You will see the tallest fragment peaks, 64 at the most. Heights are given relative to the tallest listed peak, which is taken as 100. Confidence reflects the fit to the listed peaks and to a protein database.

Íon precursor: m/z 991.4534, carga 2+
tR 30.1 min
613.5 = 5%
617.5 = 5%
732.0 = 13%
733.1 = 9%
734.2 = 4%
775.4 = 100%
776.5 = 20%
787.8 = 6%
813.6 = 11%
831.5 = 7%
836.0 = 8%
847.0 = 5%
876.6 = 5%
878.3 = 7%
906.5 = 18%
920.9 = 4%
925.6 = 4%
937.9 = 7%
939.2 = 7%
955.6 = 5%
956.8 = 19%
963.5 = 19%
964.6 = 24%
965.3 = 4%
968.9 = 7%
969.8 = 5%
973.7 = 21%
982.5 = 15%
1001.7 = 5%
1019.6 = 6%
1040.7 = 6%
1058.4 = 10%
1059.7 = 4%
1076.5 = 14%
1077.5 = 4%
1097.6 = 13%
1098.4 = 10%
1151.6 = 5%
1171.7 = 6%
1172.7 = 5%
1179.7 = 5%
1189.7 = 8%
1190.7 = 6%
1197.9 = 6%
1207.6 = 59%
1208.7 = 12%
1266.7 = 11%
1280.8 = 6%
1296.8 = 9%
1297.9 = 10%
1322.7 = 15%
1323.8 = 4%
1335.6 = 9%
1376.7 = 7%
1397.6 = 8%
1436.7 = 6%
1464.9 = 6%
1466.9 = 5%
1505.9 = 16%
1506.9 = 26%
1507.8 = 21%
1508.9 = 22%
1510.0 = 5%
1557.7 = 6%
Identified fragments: 775.4: y7; 776.5: y7 iso1; 813.6: b7-H2O; 831.5: b7; 836.0: y15 2+; 906.5: y8; 963.5: y9; 982.5: precursor-H2O 2+; 1001.7: b9-H2O; 1019.6: b9; 1076.5: b10; 1077.5: b10 iso1; 1151.6: y11; 1179.7: a11; 1189.7: b11-H2O; 1190.7: b11-H2O iso1; 1207.6: b11; 1208.7: b11 iso1; 1266.7: y12; 1397.6: y13; 1557.7: y14
Likeliest peptide: IVVLC[Carbamidomethyl]MDSTGMPETSADR
Estimated probability: 0.90
Modifications: carbamidomethylation on C5
Chemical formula: C80H136N22O30S3
Mass error: -1.6 ppm
Bonds covered: 8 of 17
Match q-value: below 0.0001
Precursor neutral mass: 1980.892 Da

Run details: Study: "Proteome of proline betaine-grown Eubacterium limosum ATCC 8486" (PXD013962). Sample organism: Eubacterium limosum. Conditions of this sample: strain: ATCC 8486; material: cells; medium: defined medium with 50 mM proline betaine; treatment: growth substrate proline betaine. Enzyme used for proteolysis: trypsin. Measured on Orbitrap Fusion. Low-resolution MS/MS; allow 0.5 m/z on fragment masses.